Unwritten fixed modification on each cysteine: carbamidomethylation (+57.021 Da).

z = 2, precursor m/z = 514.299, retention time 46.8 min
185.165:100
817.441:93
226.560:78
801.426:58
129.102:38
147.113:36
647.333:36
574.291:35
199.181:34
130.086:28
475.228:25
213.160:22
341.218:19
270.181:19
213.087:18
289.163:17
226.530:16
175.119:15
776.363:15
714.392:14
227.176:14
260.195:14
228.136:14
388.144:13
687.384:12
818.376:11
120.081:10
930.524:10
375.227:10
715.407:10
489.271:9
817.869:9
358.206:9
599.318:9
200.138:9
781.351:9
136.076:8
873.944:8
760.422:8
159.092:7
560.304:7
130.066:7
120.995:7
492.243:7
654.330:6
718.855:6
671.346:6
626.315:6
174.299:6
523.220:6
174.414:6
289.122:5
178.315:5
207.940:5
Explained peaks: 175.119 [y1], 199.181 [a2], 227.176 [b2], 270.181 [LVG internal], 289.163 [y2], 341.218 [b3], 475.228 [y4], 574.291 [y5], 687.384 [y6], 801.426 [y7]
Sequence: LLNLVGENR
Chance of being right: 99%
Modifications: none | Chemical formula: C44H78N14O14 | Monoisotopic mass: 1026.5822 Da | Matched intensity: 25% | Bonds covered: 6 of 8 | From protein: Glycogen debranching enzyme (FOMPIDRAFT_128035, S8FR05) | Protein positions: 698-706

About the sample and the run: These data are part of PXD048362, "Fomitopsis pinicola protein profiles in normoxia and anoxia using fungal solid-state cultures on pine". The sample material stems from Fomitopsis pinicola. The digesting enzyme was trypsin. Measured on Orbitrap Exploris 480.